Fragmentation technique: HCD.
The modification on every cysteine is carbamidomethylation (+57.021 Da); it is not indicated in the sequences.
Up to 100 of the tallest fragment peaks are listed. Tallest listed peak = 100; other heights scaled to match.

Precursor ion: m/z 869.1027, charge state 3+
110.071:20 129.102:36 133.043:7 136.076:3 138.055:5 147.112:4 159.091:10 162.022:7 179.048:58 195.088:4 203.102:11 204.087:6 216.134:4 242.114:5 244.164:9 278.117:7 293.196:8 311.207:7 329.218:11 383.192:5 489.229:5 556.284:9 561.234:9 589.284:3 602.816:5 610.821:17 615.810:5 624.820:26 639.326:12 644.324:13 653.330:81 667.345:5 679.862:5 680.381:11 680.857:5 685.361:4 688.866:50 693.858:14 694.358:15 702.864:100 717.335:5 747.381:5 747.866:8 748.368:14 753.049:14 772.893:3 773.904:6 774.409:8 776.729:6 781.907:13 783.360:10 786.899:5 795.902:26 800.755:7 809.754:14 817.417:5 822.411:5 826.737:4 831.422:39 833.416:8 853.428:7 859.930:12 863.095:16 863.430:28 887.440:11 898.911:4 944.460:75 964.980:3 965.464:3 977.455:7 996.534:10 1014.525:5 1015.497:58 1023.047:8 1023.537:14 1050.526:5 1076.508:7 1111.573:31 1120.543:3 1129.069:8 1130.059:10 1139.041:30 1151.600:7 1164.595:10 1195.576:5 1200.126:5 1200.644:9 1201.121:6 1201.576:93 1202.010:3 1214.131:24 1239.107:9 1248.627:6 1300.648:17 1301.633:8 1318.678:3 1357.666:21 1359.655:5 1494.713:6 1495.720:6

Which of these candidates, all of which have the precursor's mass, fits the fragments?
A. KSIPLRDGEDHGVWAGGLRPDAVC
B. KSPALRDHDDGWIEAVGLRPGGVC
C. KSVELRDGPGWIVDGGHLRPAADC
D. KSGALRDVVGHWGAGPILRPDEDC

The peptide is KSIPLRDGEDHGVWAGGLRPDAVC (A). Compare the matched b and y ions: 29 for A, 7 for B, 5 for C and 5 for D.

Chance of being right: 99%
Ions assigned: [(179.048, "y1"), (278.117, "y2"), (561.234, "y5"), (717.335, "y6"), (887.440, "y8"), (944.460, "y9"), (1015.497, "y10"), (1201.576, "y11"), (1300.648, "y12"), (1357.666, "y13"), (1494.713, "y14"), (747.866, "y14 2+"), (1139.041, "y21 2+"), (1195.576, "y22 2+"), (1239.107, "y23 2+"), (216.134, "b2"), (329.218, "b3"), (1111.573, "b10"), (556.284, "b10 2+"), (1248.627, "b11"), (624.820, "b11 2+"), (653.330, "b12 2+"), (702.864, "b13 2+"), (795.902, "b14 2+"), (831.422, "b15 2+"), (859.930, "b16 2+"), (1129.069, "b21 2+"), (1164.595, "b22 2+"), (1214.131, "b23 2+"), (311.207, "b3-H2O"), (615.810, "b11-H2O 2+"), (644.324, "b12-H2O 2+"), (693.858, "b13-H2O 2+"), (786.899, "b14-H2O 2+"), (822.411, "b15-H2O 2+"), (1014.525, "b19-NH3 2+"), (863.095, "p-H2O 3+"), (863.430, "p-NH3 3+"), (195.088, "int HG"), (383.192, "int PDAV"), (110.071, "Imm-H"), (133.043, "Imm-C(cam)"), (159.091, "Imm-W"), (694.358, "b13-H2O 2+ 13C"), (748.368, "y14 2+ 13C"), (1495.720, "y14 13C")]